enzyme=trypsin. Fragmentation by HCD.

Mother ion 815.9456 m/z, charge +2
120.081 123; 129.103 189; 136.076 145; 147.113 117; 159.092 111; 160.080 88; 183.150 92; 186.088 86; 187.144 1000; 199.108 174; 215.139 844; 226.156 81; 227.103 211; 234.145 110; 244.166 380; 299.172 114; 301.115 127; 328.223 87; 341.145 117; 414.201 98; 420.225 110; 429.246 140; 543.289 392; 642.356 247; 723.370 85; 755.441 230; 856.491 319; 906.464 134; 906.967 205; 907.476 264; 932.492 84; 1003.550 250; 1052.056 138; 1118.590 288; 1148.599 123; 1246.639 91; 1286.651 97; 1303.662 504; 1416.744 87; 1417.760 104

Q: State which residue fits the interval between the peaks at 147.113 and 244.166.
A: The distance between the peaks is 97.053, which fits the residue mass of proline (P), 97.053.

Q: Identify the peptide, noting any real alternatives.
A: TLIGQDFTLVNGGAPK
Confidence in the match: firm, 99%

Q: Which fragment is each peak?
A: {"147.113": "y1 +K", "244.166": "y2 +P", "429.246": "y5 +GGA", "543.289": "y6 +N", "642.356": "y7 +V", "755.441": "y8 +L", "856.491": "y9 +T", "1003.550": "y10 +F", "1118.590": "y11 +D", "1246.639": "y12 +Q", "1303.662": "y13 +G", "1416.744": "y14 +I", "215.139": "b2 +TL", "328.223": "b3 +I", "129.103": "y1-H2O", "226.156": "y2-H2O", "1286.651": "y13-NH3", "187.144": "a2", "186.088": "GQ internal", "299.172": "IGQ internal", "301.115": "GQD internal", "414.201": "IGQD internal", "120.081": "immonium F", "1417.760": "y14+i"}

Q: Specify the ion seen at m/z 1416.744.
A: Assignment for m/z 1416.744: y14, i.e. the last 14 residues (IGQDFTLVNGGAPK), charge 1+.